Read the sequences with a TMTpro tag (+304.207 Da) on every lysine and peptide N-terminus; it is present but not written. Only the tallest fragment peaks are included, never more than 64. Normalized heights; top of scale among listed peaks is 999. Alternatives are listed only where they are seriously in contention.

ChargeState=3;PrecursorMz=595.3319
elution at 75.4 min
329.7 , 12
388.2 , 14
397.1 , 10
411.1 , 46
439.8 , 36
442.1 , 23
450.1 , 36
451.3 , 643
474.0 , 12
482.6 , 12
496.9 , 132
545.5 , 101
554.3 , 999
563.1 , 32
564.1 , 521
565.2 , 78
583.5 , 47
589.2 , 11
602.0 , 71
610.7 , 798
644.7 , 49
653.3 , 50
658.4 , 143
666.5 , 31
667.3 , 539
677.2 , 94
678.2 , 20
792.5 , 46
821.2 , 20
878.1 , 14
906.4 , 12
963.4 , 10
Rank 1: HSEYGNDLLK
Confidence: near certain, 99%
Other contenders: -
Matched intensity: 91%; Backbone bonds with an ion: 7 of 9; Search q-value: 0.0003
Annotated peaks:
329.7 , 12 [?]
388.2 , 14 [?]
397.1 , 10 [?]
411.1 , 46 [b4 2+]
439.8 , 36 [b5 2+]
442.1 , 23 [b1]
450.1 , 36 [?]
451.3 , 643 [y1]
474.0 , 12 [?]
482.6 , 12 [?]
496.9 , 132 [b6 2+]
545.5 , 101 [b7-NH3 2+ or b7-H2O 2+]
554.3 , 999 [b7 2+]
563.1 , 32 [?]
564.1 , 521 [y2]
565.2 , 78 [y2 isotope]
583.5 , 47 [?]
589.2 , 11 [?]
602.0 , 71 [?]
610.7 , 798 [b8 2+]
644.7 , 49 [?]
653.3 , 50 [?]
658.4 , 143 [b9-H2O 2+ or b3]
666.5 , 31 [?]
667.3 , 539 [b9 2+]
677.2 , 94 [y3]
678.2 , 20 [y3 isotope]
792.5 , 46 [y4]
821.2 , 20 [b4]
878.1 , 14 [?]
906.4 , 12 [y5]
963.4 , 10 [y6]

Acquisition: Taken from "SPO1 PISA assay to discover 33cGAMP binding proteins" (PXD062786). The sample is from Bacillus phage SPO1. The sample: material: phage-infected cell lysate; extract: soluble protein after heat treatment (PISA); multiplexed conditions: buffer control, 3′3′-cGAMP 200 µM, 3′3′-cGG 200 µM; heat gradient 48–58 °C. The digestion used trypsin. Instrument = Orbitrap Eclipse; fragmentation = CID. Fragments were measured at unit resolution, so match them within 0.5 m/z.